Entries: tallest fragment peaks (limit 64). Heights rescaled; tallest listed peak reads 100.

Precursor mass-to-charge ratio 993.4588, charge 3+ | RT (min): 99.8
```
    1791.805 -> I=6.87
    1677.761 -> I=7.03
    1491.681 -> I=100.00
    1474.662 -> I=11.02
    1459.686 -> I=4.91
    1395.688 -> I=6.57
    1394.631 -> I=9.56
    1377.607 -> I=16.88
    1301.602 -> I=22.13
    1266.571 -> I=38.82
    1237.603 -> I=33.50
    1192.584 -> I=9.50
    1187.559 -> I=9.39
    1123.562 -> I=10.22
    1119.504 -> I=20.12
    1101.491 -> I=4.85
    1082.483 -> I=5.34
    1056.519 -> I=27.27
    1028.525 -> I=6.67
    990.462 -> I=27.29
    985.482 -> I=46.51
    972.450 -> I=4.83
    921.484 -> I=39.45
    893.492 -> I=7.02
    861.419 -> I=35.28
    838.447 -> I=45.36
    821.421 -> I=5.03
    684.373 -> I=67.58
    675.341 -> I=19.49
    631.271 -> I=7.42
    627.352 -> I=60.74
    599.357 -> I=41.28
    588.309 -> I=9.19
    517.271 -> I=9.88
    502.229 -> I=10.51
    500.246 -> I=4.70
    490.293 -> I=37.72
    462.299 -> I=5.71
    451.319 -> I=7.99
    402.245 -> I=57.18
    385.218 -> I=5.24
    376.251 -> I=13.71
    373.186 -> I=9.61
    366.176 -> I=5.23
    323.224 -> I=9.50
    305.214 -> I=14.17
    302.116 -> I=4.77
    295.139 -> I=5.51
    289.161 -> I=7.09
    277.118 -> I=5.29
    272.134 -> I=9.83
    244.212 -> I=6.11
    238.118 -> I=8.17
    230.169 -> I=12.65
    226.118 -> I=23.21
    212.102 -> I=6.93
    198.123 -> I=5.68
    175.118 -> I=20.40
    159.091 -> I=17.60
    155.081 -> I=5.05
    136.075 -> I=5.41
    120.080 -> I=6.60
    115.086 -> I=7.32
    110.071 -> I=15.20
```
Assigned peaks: 110.071 (imm H) | 120.080 (imm F) | 155.081 (int GP) | 159.091 (imm W) | 175.118 (y1) | 198.123 (int PQ-CO) | 212.102 (int GPG) | 226.118 (int PQ) | 272.134 (y2-NH3) | 277.118 (int FE) | 289.161 (y2) | 302.116 (int PGM[Oxidation]) | 305.214 (cleaved tag) | 373.186 (int PQF) | 376.251 (b1) | 385.218 (y3-NH3) | 402.245 (y3) | 462.299 (a2) | 490.293 (b2) | 500.246 (y4-NH3) | 502.229 (int PQFE) | 517.271 (y4) | 588.309 (y5) | 599.357 (a3) | 627.352 (b3) | 631.271 (int PQFEE) | 675.341 (y6) | 684.373 (b4) | 821.421 (b6-NH3) | 838.447 (b6) | 861.419 (y7) | 921.484 (b7-CH4SO) | 972.450 (y8-H2O) | 985.482 (b7) | 990.462 (y8) | 1028.525 (a8) | 1056.519 (b8) | 1101.491 (y9-H2O) | 1119.504 (y9) | 1123.562 (b9-CH4SO) | 1187.559 (b9) | 1237.603 (b10-CH4SO) | 1266.571 (y10) | 1301.602 (b10) | 1377.607 (y11-NH3) | 1394.631 (y11) | 1474.662 (y12-NH3) | 1491.681 (y12) | 1677.761 (y13) | 1791.805 (y14)
Top hit: [TMTpro]-ANHGPGM[Oxidation]AMNWPQFEEWSADLNR
Certainty: confident
Elemental formula: C124[13C]7H189N35[15N]2O39S2
Calculated monoisotopic mass: 2977.3560 Da
Bond coverage: 21 of 22
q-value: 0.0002
Organism: Mus musculus
Neutral mass: 2977.355 Da
Stretches of unproven order: P5-G6

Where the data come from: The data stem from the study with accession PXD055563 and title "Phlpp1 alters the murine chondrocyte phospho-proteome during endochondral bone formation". The biological material was derived from Mus musculus. The protease here was trypsin. Instrument = Orbitrap Fusion Lumos.